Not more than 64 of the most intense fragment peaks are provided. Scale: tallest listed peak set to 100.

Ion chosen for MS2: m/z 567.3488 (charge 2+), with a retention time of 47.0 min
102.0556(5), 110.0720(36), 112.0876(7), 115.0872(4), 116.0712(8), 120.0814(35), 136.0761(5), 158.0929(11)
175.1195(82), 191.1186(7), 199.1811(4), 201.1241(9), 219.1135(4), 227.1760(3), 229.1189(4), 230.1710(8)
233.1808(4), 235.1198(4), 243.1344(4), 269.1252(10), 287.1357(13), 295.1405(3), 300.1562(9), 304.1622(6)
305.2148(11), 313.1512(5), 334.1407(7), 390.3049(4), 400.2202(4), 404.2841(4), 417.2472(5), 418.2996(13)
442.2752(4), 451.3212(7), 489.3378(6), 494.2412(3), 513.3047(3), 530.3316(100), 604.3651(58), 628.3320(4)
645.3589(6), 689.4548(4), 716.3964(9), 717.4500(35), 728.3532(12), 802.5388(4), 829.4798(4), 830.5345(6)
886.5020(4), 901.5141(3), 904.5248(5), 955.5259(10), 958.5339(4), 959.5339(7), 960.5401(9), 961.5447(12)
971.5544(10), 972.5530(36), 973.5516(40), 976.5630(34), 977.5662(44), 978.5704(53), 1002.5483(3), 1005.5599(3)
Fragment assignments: {"E immonium": 102.0556, "R-NH3 immonium": 112.0876, "y1-NH3": 158.0929, "y1": 175.1195, "internal LI-CO": 199.1811, "internal DL-CO": 201.1241, "internal LI": 227.1760, "internal DL": 229.1189, "internal IE": 243.1344, "y2-NH3": 287.1357, "internal ADL": 300.1562, "y2": 304.1622, "cleaved tag": 305.2148, "a1": 390.3049, "y3-NH3": 400.2202, "y3": 417.2472, "b1": 418.2996, "b2": 489.3378, "y4-NH3": 513.3047, "y4": 530.3316, "b3": 604.3651, "y5-NH3": 628.3320, "y5": 645.3589, "a4": 689.4548, "y6": 716.3964, "b4": 717.4500, "a5": 802.5388, "b5": 830.5345}
Top hit: (tmtpro)-LADLIER (probable)
Mods: a TMTpro tag on the N-terminus
Formula: C44[13C]7H89N11[15N]2O15
Mass error: +4.7 ppm
Precursor neutral mass: 1132.683 Da
Order taken from the database: none

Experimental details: The sample material stems from Mus musculus. Liver fractions run on short gels, in-gel trypsin digestion, TMT 18-plex labelling, pooled, basic pH reverse-phase offline fractionation, nano C18 acidic LC-MS/MS (90 min) in data-dependent HCD mode. Experimental condition: run type: fraction series; material: liver; fraction: 40. Proteins were digested with trypsin. Acquisition: HCD on Orbitrap Exploris 480.